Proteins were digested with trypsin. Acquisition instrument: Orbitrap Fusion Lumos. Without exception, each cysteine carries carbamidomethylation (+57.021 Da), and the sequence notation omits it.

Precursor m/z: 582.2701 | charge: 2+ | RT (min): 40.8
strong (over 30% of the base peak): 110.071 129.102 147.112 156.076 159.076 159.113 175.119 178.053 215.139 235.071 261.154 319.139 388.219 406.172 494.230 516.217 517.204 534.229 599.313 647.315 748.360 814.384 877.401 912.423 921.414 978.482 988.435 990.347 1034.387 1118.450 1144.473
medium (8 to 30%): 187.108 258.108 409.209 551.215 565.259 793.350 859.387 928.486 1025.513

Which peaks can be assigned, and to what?
156.08: y1
319.14: y2
406.17: y3
534.23: y4
647.32: y5
748.36: y6
877.40: y7
159.08: b2
516.22: y4-H2O
517.20: y4-NH3
859.39: y7-H2O
988.44: y8-NH3
494.23: y8-H2O^2
215.14: int(TI)
258.11: int(QE)
110.07: immonium H

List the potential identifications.
SAQETIQSYH
Probability: 99%

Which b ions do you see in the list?
b2.